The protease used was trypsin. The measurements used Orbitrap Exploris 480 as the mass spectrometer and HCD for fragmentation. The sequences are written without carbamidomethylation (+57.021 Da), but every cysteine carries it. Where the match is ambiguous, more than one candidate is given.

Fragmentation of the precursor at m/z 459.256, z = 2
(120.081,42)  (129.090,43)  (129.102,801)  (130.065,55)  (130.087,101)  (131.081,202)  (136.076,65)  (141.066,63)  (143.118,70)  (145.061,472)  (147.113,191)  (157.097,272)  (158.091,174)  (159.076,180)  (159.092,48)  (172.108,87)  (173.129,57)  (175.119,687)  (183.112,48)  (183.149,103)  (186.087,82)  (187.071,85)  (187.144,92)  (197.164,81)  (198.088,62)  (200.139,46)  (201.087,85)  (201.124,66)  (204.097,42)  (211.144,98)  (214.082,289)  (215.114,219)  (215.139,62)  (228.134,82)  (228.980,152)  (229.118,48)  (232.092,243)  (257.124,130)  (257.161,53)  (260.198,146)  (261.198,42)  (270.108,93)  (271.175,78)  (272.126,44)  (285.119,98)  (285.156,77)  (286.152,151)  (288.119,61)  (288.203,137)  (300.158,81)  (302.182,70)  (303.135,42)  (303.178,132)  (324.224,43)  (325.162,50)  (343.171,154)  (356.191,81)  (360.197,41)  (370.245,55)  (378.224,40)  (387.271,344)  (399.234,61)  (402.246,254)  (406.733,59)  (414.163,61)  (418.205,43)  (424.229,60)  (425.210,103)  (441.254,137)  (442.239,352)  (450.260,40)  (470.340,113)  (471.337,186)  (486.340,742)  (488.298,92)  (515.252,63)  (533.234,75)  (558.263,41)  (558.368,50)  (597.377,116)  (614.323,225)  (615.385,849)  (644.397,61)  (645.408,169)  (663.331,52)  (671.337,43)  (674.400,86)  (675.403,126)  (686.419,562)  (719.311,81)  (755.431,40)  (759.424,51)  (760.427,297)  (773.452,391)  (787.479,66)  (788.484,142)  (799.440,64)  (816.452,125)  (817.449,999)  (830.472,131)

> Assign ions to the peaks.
[(175.12, "y1 +R"), (288.20, "y2 +L"), (387.27, "y3 +V"), (486.34, "y4 +V"), (615.39, "y5 +E"), (686.42, "y6 +A"), (773.45, "y7 +S"), (830.47, "y8 +G"), (145.06, "b2 +SG"), (232.09, "b3 +S"), (158.09, "y1-NH3"), (271.18, "y2-NH3"), (370.25, "y3-NH3"), (597.38, "y5-H2O"), (378.22, "y7-H2O 2+"), (406.73, "y8-H2O 2+"), (214.08, "b3-H2O"), (285.12, "b4-H2O"), (414.16, "b5-H2O"), (204.10, "a3"), (270.11, "SAE-H2O internal"), (288.12, "SAE internal"), (300.16, "AEV internal")]

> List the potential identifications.
SGSAEVVLR
Confidence in the match: 99%